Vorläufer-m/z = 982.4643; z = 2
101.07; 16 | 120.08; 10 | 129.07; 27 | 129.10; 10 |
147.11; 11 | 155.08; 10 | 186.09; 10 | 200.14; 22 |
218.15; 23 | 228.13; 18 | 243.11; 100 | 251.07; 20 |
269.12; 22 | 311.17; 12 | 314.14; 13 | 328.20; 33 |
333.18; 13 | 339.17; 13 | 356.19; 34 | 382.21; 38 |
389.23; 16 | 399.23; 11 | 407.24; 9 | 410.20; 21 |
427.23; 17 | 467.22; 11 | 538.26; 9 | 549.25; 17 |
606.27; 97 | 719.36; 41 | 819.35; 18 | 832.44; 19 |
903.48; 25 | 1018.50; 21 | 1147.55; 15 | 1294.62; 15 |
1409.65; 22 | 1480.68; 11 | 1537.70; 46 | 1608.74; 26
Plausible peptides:
#1 GANLAGADFEDALIGSEDAK (almost certain)
Chemical formula: C83H130N22O33
Calculated mass: 1962.9171 Da
Mass error: -1.5 ppm
Bonds covered: 17 of 19
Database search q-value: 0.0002
Protein: Thylakoid lumenal 17.4 kDa protein, chloroplastic (D9Q98_006787, A0A9D4TIZ2)
Precursor neutral mass: 1962.914 Da
Fragment ions: 147.11 y1 | 218.15 y2 | 333.18 y3 | 549.25 y5 | 606.27 y6 | 719.36 y7 | 832.44 y8 | 903.48 y9 | 1018.50 y10 | 1147.55 y11 | 1294.62 y12 | 1409.65 y13 | 1480.68 y14 | 1537.70 y15 | 1608.74 y16 | 129.07 b2 | 243.11 b3 | 356.19 b4 | 427.23 b5 | 129.10 y1-H2O | 200.14 y2-H2O | 339.17 b4-NH3 | 410.20 b5-NH3 | 467.22 b6-NH3 | 538.26 b7-NH3 | 101.07 a2 | 328.20 a4 | 399.23 a5 | 186.09 int AN | 228.13 int NL | 120.08 immonium F

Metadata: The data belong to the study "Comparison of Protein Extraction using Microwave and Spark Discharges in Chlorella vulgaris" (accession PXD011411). The biological material was derived from Chlorella vulgaris. Sample conditions: material: whole cells; treatment: spark discharge; extract: pellet; time: directly processed. Enzyme: trypsin. How were the spectra acquired? On Q Exactive, using HCD.